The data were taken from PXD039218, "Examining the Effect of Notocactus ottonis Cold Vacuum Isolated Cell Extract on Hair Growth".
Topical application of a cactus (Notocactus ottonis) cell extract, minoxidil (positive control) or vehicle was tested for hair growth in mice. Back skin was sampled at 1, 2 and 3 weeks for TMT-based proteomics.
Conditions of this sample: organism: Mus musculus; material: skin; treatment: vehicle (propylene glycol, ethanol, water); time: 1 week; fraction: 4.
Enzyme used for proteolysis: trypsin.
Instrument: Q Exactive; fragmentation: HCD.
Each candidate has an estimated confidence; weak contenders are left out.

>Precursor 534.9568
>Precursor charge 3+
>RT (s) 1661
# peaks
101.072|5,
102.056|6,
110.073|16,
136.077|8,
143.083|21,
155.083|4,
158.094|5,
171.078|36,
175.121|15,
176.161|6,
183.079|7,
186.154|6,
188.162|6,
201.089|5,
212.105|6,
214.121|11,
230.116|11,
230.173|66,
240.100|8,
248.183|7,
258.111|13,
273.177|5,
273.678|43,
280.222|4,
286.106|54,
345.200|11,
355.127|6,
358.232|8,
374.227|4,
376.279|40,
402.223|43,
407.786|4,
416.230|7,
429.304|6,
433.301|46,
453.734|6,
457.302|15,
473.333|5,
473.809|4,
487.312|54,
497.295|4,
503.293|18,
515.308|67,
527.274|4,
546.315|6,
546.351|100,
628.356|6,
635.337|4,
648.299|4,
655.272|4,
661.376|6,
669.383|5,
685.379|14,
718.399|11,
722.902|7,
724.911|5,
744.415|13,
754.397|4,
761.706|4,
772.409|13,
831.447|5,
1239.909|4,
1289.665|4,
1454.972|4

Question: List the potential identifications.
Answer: [+229.1629]-DGIP[+15.9949]GSP[+15.9949]GDP[+15.9949]GK[+229.1629] - 0.90

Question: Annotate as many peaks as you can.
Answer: y1 +K[+229.1629] 376.28, y2 +G 433.30, y3 +P[+15.9949] 546.35, y3++ 273.68, y4 +D 661.38, y5 +G 718.40, y6 +P[+15.9949] 831.45, y6++ 416.23, b1 +[+229.1629]-D 345.20, b2 +G 402.22, b3 +I 515.31, b4 +P[+15.9949] 628.36, b5 +G 685.38, b6 +S 772.41, b3-H2O 497.30, b6-H2O 754.40, a2 374.23, a3 487.31, a6 744.42, int. P[+15.9949]G-CO 143.08, int. P[+15.9949]G 171.08, int. SP[+15.9949]-H2O 183.08, int. SP[+15.9949] 201.09, int. P[+15.9949]GS-H2O 240.10, int. P[+15.9949]GS 258.11, int. P[+15.9949]GD 286.11, whole tag 230.17

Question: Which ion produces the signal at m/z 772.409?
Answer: That peak, m/z 772.409, is b6: the first 6 residues (DGIPGS), charge 1+.